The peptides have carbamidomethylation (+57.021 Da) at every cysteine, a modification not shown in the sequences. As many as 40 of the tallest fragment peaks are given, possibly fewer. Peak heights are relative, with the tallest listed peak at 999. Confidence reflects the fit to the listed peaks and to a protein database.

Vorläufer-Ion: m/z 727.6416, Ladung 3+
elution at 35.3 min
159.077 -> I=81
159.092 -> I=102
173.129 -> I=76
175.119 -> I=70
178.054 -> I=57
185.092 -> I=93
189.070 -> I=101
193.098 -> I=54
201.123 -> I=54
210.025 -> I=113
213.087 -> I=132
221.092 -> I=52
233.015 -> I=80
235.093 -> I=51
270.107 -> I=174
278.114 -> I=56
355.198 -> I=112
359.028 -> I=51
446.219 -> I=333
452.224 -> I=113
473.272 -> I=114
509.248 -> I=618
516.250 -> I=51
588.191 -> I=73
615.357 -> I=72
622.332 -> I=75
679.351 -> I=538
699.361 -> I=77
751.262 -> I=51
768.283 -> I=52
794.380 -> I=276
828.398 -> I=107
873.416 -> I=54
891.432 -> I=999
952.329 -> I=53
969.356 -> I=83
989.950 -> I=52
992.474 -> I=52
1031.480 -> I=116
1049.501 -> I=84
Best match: MGMGNNYSGGYGTPDGLGGYGR (confidence 99%)
Elemental formula: C91H133N27O32S2
Theoretical neutral mass: 2179.9051 Da
Precursor error: -1.0 ppm
Share of listed intensity explained: 77%
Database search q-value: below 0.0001
Protein match: Heterogeneous nuclear ribonucleoprotein H3 (HNRNPH3, P31942)
Location: 302-323
Organism: Homo sapiens
Neutral mass: 2179.903 Da
Order not fixed by the main ion series: M1-G2, M3-Y7, S8-G10, G19-G21
Fragment ions:
m/z 159.077: int. GT
m/z 175.119: y1
m/z 185.092: int. PD-CO
m/z 189.070: b2
m/z 193.098: int. GY-CO
m/z 213.087: int. PD
m/z 221.092: int. GY
m/z 270.107: int. PDG
m/z 278.114: int. NY
m/z 446.219: y9++
m/z 452.224: y4
m/z 509.248: y5
m/z 516.250: y11-H2O++
m/z 588.191: b6-NH3
m/z 622.332: y6
m/z 679.351: y7
m/z 768.283: b7
m/z 794.380: y8
m/z 873.416: y9-H2O
m/z 891.432: y9
m/z 952.329: b10-NH3
m/z 969.356: b10
m/z 992.474: y10
m/z 1049.501: y11

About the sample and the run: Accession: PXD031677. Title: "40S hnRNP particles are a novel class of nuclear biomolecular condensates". Taxonomy: Homo sapiens. Protease for the digest: trypsin.